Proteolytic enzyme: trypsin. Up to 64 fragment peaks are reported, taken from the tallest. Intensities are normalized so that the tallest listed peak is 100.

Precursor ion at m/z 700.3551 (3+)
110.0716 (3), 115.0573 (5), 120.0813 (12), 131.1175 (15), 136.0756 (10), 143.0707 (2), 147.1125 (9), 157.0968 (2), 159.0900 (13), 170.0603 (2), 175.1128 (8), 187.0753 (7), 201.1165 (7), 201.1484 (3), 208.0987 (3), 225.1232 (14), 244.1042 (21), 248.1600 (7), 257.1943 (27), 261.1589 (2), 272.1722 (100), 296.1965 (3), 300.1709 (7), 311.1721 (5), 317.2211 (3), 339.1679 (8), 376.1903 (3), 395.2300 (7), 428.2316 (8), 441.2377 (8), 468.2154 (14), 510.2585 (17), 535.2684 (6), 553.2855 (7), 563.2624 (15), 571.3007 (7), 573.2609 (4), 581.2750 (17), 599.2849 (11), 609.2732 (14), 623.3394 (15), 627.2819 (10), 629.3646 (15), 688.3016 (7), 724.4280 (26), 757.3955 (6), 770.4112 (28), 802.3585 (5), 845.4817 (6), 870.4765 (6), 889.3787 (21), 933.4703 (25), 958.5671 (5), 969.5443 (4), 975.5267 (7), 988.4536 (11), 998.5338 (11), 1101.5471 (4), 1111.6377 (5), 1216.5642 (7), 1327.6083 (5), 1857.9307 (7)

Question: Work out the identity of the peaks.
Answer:
272.1722: y2
688.3016: y5
802.3585: y6
889.3787: y7
988.4536: y8
1101.5471: y9
1216.5642: y10
1857.9307: y15
428.2316: b3
998.5338: b8
1327.6083: y11-NH3
225.1232: b2-NH3
159.0900: Imm-W

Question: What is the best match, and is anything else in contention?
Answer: {"LQWLVDKDIVSNWDDPR": "99%"}

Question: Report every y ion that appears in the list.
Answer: y2, y5, y6, y7, y8, y9, y10 and y15.

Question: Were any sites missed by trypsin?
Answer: 1 in total, after K7.

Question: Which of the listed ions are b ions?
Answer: b3 and b8.

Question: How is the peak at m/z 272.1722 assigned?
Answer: m/z 272.1722 represents y2, namely the last 2 residues (PR), charge 1+.